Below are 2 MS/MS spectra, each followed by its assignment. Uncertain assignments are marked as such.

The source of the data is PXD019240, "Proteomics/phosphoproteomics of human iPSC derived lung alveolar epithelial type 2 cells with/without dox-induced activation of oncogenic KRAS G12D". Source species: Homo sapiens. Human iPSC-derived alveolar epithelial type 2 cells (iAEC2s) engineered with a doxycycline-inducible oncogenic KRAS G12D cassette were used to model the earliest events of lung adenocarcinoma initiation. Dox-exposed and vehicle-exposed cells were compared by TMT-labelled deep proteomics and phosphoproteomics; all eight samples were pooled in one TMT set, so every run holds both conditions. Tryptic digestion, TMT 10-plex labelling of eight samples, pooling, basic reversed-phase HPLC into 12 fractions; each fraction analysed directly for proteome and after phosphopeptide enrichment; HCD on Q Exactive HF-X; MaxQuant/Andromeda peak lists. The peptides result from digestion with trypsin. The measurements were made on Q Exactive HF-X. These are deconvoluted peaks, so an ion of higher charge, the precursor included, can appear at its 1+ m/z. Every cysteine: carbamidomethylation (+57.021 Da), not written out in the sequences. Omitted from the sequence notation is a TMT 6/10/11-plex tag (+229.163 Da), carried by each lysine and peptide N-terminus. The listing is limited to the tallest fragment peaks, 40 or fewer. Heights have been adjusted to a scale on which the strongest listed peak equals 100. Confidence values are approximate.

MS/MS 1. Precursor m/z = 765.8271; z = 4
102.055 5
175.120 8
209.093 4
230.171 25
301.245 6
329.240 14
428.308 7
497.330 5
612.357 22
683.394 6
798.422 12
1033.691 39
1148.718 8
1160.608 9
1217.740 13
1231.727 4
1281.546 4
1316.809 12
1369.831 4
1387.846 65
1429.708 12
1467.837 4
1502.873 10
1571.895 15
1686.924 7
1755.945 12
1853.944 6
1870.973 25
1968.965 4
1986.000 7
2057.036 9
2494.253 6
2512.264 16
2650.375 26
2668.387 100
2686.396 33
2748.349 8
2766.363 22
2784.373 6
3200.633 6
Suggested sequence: VVS[Phospho]DADDS[Phospho]DS[Phospho]DAVS[Phospho]DKSGKR
Chance of being right: 0.98
Other possibilities: none
Ions assigned:
102.055 5 ?
175.120 8 y1
209.093 4 ?
230.171 25 intact tag
301.245 6 a1
329.240 14 b1
428.308 7 b2
497.330 5 b3-H3PO4
612.357 22 b4-H3PO4
683.394 6 b5-H3PO4
798.422 12 b6-H3PO4
1033.691 39 y5
1148.718 8 y6
1160.608 9 ?
1217.740 13 y7-H3PO4
1231.727 4 ?
1281.546 4 ?
1316.809 12 y8-H3PO4
1369.831 4 ?
1387.846 65 y9-H3PO4
1429.708 12 ?
1467.837 4 ?
1502.873 10 y10-H3PO4
1571.895 15 ?
1686.924 7 ?
1755.945 12 ?
1853.944 6 ?
1870.973 25 ?
1968.965 4 ?
1986.000 7 ?
2057.036 9 ?
2494.253 6 ?
2512.264 16 ?
2650.375 26 ?
2668.387 100 ?
2686.396 33 ?
2748.349 8 ?
2766.363 22 ?
2784.373 6 ?
3200.633 6 ?

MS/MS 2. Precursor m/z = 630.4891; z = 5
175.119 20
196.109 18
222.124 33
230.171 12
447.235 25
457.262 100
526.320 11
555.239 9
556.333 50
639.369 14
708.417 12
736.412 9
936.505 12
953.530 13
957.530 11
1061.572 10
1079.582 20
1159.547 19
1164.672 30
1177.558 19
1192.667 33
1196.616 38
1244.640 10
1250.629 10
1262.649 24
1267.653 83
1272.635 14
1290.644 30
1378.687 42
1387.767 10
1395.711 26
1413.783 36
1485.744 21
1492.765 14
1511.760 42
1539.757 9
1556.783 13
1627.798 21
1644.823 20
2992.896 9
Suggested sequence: SGT[Phospho]PPRQGSITS[Phospho]PQANEQSVT[Phospho]PQRR
Chance of being right: 0.50
Other possibilities: S[Phospho]GTPPRQGSITS[Phospho]PQANEQSVT[Phospho]PQRR (confidence 0.25); SGT[Phospho]PPRQGSIT[Phospho]SPQANEQSVT[Phospho]PQRR (confidence 0.05)
Ions assigned, assuming the first:
175.119 20 y1
196.109 18 ?
222.124 33 ?
230.171 12 intact tag
447.235 25 ?
457.262 100 b3-H3PO4
526.320 11 ?
555.239 9 b3
556.333 50 y4
639.369 14 y5-H3PO4
708.417 12 ?
736.412 9 ?
936.505 12 ?
953.530 13 y8-H3PO4
957.530 11 ?
1061.572 10 ?
1079.582 20 b9-H3PO4
1159.547 19 b9-H2O
1164.672 30 ?
1177.558 19 b9
1192.667 33 b10-H3PO4
1196.616 38 y10-H3PO4
1244.640 10 ?
1250.629 10 ?
1262.649 24 a10
1267.653 83 y11-H3PO4
1272.635 14 b10-H2O
1290.644 30 b10
1378.687 42 ?
1387.767 10 ?
1395.711 26 y12-H3PO4
1413.783 36 ?
1485.744 21 ?
1492.765 14 y13-H3PO4
1511.760 42 ?
1539.757 9 ?
1556.783 13 ?
1627.798 21 ?
1644.823 20 ?
2992.896 9 ?